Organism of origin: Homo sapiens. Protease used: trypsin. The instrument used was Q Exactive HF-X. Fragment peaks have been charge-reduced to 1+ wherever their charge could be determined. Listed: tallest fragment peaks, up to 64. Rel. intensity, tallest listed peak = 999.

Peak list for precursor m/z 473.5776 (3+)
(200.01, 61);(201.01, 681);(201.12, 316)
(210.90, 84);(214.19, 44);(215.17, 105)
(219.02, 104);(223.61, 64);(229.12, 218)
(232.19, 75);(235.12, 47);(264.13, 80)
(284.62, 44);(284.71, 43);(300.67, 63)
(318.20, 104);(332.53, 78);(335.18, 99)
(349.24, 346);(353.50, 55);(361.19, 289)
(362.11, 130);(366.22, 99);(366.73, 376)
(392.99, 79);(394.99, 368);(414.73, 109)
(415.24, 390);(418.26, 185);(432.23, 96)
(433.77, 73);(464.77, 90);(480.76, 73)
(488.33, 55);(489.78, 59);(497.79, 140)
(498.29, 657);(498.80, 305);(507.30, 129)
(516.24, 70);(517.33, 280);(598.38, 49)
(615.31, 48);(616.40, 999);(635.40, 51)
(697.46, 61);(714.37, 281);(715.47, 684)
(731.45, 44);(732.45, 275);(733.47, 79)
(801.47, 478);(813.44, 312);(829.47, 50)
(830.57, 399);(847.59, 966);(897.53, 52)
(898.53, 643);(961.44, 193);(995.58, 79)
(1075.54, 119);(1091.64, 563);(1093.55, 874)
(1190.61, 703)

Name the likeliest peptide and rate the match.
  LDPPPS(+79.97)PHANR(+6.02)K(+4.03), confident

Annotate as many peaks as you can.
635.40 y5 | 318.20 y5(2+) | 732.45 y6 | 366.73 y6(2+) | 1190.61 y10 | 229.12 b2 | 801.47 y7-H3PO4 | 898.53 y8-H3PO4 | 995.58 y9-H3PO4 | 1075.54 y9-H2O | 201.12 a2 | 362.11 int(PPS(+79.97))

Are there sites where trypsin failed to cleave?
No, none.

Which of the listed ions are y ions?
y5, y6 and y10.